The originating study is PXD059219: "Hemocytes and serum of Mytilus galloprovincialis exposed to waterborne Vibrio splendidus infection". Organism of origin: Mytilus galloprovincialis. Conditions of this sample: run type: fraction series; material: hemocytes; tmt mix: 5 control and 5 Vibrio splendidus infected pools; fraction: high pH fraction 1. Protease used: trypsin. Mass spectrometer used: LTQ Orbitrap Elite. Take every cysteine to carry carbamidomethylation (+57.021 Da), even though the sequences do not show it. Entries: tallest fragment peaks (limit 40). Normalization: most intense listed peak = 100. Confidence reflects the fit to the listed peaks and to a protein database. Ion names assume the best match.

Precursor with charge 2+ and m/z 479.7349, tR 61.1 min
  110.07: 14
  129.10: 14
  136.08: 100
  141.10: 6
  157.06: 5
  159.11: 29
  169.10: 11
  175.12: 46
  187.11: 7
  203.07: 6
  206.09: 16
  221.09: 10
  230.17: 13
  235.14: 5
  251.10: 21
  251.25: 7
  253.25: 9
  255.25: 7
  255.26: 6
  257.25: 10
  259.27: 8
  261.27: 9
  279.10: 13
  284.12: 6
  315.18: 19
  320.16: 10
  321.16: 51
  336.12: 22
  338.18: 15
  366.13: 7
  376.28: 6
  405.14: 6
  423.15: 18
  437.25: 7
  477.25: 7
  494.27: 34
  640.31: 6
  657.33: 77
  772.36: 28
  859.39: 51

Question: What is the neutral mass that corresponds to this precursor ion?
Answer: 957.455 Da; that is (m/z − 1.00728) times 2.

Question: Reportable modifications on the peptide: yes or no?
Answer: Modifications to report: none.

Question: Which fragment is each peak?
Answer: {"y1": 175.12, "y2": 338.18, "y3": 437.25, "y4": 494.27, "y5": 657.33, "y6": 772.36, "y7": 859.39, "b2": 187.11, "y2-NH3": 321.16, "y4-NH3": 477.25, "y5-NH3": 640.31, "b2-H2O": 169.10, "b3-H2O": 284.12, "a2": 159.11, "int SD": 203.07, "int YG": 221.09, "int DY-CO": 251.10, "int DY": 279.10, "int YGV": 320.16, "int DYG": 336.12, "int SDY": 366.13, "int SDYG": 423.15, "imm(Y)": 136.08}

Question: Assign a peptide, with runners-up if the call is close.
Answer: VSDYGVYR (prob. 99%)

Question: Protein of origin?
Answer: L-dopachrome isomerase (MGAL_10B021537, A0A8B6DNR8), residues 140 to 147 (other genes whose proteins hold it: 2).

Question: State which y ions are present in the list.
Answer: y1, y2, y3, y4, y5, y6 and y7.

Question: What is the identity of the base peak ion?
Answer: m/z 136.08: imm(Y), the immonium ion of tyrosine.